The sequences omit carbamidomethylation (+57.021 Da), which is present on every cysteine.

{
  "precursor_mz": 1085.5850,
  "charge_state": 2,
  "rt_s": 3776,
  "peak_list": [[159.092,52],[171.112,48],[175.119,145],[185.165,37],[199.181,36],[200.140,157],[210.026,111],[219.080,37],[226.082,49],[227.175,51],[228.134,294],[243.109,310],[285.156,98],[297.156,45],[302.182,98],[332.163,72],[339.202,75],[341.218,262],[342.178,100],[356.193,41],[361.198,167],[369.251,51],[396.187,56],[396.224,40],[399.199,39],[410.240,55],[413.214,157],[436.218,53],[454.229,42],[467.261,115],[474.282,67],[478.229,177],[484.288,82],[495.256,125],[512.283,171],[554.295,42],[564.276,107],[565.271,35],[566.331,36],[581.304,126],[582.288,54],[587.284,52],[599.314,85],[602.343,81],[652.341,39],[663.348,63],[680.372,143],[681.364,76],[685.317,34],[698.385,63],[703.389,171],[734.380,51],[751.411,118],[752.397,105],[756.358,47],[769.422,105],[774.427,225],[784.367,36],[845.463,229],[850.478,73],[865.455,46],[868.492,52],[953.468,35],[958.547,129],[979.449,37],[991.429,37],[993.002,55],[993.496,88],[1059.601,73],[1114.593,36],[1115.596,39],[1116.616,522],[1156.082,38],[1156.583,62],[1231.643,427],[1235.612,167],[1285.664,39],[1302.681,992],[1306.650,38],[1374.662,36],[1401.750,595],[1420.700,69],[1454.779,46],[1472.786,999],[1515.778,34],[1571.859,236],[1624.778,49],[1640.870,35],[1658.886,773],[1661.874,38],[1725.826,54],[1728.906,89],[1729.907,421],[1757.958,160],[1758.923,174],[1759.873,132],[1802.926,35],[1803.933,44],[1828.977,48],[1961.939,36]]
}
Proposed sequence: GLNQVSVAVADGTLAATQIWR (99%)
PTMs: none; Calculated mass: 2169.1542 Da; Mass error: +0.6 ppm; Intensity explained: 71%; Cleavages seen: 19 of 20; Protein match: Slr0600 protein (slr0600, P74746)
Marked peaks: [(159.092, "Imm-W"), (171.112, "b2"), (175.119, "y1"), (200.140, "internal LN-CO"), (228.134, "internal LN"), (243.109, "internal NQ"), (285.156, "b3"), (341.218, "internal VAVA"), (342.178, "internal NQV"), (356.193, "internal LNQ"), (361.198, "y2"), (396.187, "b4-NH3"), (413.214, "b4"), (474.282, "y3"), (484.288, "a5"), (495.256, "b5-NH3"), (512.283, "b5"), (581.304, "b6-H2O"), (582.288, "b6-NH3"), (599.314, "b6"), (602.343, "y4"), (680.372, "b7-H2O"), (681.364, "b7-NH3"), (698.385, "b7"), (703.389, "y5"), (751.411, "b8-H2O"), (752.397, "b8-NH3"), (769.422, "b8"), (774.427, "y6"), (845.463, "y7"), (850.478, "b9-H2O"), (868.492, "b9"), (958.547, "y8"), (1059.601, "y9"), (1116.616, "y10"), (1231.643, "y11"), (1285.664, "y12-NH3"), (1302.681, "y12"), (1401.750, "y13"), (1454.779, "y14-H2O"), (1472.786, "y14"), (1571.859, "y15"), (1640.870, "y16-H2O"), (1658.886, "y16"), (1757.958, "y17")]

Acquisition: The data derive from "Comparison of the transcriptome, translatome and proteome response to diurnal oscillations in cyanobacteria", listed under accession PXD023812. Sample organism: Synechocystis sp. PCC 6803 substr. GT-I. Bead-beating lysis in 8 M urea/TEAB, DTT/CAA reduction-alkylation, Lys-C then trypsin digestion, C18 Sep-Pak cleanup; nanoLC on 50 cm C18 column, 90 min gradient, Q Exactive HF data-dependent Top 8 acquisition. The sample was digested using trypsin. MS/MS on Q Exactive HF, fragmentation by HCD.